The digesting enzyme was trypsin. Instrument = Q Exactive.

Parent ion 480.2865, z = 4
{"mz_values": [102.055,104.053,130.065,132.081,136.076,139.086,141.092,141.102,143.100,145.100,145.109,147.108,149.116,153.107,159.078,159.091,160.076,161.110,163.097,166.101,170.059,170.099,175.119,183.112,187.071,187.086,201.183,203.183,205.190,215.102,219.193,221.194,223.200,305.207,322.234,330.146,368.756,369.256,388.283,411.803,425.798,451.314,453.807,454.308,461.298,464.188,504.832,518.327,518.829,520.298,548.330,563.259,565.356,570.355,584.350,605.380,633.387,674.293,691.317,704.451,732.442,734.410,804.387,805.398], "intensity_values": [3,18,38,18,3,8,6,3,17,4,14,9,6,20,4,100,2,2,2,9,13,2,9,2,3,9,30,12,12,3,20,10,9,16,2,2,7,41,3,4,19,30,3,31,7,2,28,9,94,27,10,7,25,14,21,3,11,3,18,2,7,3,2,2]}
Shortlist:
#1 (itraq8)-K(itraq8)LGEMWNK(itraq8) | 0.99
PTMs: an iTRAQ 8-plex tag on the N-terminus, an iTRAQ 8-plex tag on K1 and an iTRAQ 8-plex tag on K8 | Formula: C66[13C]21H144N21[15N]3O21S | Theoretical neutral mass: 1917.1274 Da | Precursor mass error: -5.5 ppm | Explained intensity: 47% | Protein: High-mobility group box 1a (HMGB1a, R4IKI3) | Protein's organism: Ctenopharyngodon idella | Observed mass: 1917.117 Da
Peak labels: 451.314 is y1, 565.356 is y2, 369.256 is b1^2+, 425.798 is b2^2+, 454.308 is b3^2+, 518.829 is b4^2+, 584.350 is b5^2+, 734.410 is b7^2+, 548.330 is y2-17, 187.071 is int. GE, 102.055 is imm. E, 104.053 is imm. M, 159.091 is imm. W, 305.207 is whole tag